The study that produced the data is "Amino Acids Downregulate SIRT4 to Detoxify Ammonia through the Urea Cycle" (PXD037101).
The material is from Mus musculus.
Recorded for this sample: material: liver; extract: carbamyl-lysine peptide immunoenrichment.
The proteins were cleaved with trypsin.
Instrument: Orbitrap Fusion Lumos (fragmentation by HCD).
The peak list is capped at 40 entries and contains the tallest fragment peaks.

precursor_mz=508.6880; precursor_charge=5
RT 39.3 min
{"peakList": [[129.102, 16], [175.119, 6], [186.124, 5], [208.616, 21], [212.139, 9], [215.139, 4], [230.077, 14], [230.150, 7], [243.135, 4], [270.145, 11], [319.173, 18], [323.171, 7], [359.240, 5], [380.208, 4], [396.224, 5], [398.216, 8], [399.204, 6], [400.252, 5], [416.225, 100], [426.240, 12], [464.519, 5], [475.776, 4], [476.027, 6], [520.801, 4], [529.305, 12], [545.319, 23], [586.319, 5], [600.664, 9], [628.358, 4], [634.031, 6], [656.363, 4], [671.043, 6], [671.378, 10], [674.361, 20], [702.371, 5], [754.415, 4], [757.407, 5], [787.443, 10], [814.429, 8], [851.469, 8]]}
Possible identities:
  TK[Carbamidomethyl]IEGLDIHFIHVKPPQLPSGR (0.30)
  [Carbamidomethyl]-TKIEGLDIHFIHVKPPQLPSGR (0.20)
  TKIEGLDIHFIHVK[Carbamidomethyl]PPQLPSGR (0.15)
Precursor neutral mass: 2538.404 Da
Assignments for the leading candidate:
175.119	y(1)
319.173	y(3)
416.225	y(4)
208.616	y(4)++
754.415	y(7)
851.469	y(8)
426.240	y(8)++
400.252	b(3)
586.319	b(5)
814.429	b(7)
628.358	b(16)+++
671.043	b(17)+++
398.216	y(4)-H2O
270.145	b(2)-NH3
215.139	int IE-CO
243.135	int IE
323.171	int PPQ
671.378	b(17)+++ M+1